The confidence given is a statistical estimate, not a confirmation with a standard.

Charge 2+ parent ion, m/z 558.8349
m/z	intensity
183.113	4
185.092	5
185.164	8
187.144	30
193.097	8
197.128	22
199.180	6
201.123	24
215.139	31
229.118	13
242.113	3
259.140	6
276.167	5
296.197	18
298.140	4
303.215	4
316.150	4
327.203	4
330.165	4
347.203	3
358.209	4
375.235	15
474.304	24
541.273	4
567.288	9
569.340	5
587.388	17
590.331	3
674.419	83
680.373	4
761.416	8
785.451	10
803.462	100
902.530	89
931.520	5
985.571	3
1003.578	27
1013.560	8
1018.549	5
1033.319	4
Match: LTVESLVVTR (firm)
Theoretical neutral mass: 1115.6550 Da; Bond coverage: 8 of 9; Source protein: Carbohydrate kinase, PfkB family (CT1168, Q8KD86); Location: 235-244; Neutral mass: 1115.655 Da
Fragment assignments: 183.113 -> internal-TV-18 | 187.144 -> a2 | 197.128 -> b2-18 | 201.123 -> internal-TV | 215.139 -> b2 | 229.118 -> internal-VE | 259.140 -> y2-17 | 276.167 -> y2 | 296.197 -> b3-18 | 298.140 -> internal-VES-18 | 316.150 -> internal-VES | 330.165 -> internal-TVE | 358.209 -> y3-17 | 375.235 -> y3 | 474.304 -> y4 | 587.388 -> y5 | 674.419 -> y6 | 785.451 -> y7-18 | 803.462 -> y7 | 902.530 -> y8 | 985.571 -> y9-18 | 1003.578 -> y9

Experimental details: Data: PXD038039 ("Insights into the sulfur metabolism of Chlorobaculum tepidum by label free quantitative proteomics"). The sample material stems from Chlorobaculum tepidum TLS. The sample: material: whole cell lysate; time: 40 hours post incubation. For digestion, trypsin was used. Ions fragmented via HCD.